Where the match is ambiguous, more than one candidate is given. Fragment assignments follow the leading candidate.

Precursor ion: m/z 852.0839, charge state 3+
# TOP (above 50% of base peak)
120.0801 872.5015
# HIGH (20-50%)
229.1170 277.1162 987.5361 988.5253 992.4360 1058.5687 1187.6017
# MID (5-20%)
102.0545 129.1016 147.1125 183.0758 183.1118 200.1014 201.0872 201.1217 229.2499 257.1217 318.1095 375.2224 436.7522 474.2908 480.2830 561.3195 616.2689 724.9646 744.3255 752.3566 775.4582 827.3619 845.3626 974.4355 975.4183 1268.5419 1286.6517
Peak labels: y1 +K at 147.11, y3 +VE at 375.22, y4 +V at 474.29, y5 +S at 561.32, y7 +TL at 775.46, y8 +P at 872.50, y8++ at 436.75, y9 +D at 987.54, y10 +A at 1058.57, y11 +E at 1187.60, y12 +V at 1286.65, b2 +AQ at 200.10, b3 +G at 257.12, b6 +MEV at 616.27, b7 +Q at 744.33, b8 +T at 845.36, b9 +F at 992.44, b11 +FE at 1268.54, y1-H2O at 129.10, b2-NH3 at 183.08, b8-H2O at 827.36, b9-H2O at 974.44, b9-NH3 at 975.42, internal LS-H2O at 183.11, internal EA at 201.09, internal LS at 201.12, internal EV at 229.12, internal FE at 277.12, internal GME at 318.11, E immonium at 102.05, F immonium at 120.08
Interpretation: AQGMEVQTFFEVEADPTLSVVEK
Estimated confidence: 99%
Alternatives: none
Elemental formula: C113H176N26O39S; Protein match: Aldehyde-alcohol dehydrogenase (VC_2033, Q9KQG5); Protein positions: 504-526; Taxon: Vibrio cholerae; Observed mass: 2553.230 Da

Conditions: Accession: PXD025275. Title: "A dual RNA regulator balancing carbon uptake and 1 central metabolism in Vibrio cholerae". Species of origin: Vibrio cholerae O1 biovar El Tor str. N16961. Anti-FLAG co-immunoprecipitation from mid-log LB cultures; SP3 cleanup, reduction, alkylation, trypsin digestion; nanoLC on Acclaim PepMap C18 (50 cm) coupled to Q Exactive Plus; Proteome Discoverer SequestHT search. The digestion used trypsin. Peptides were fragmented with HCD and the spectra were recorded on Q Exactive Plus.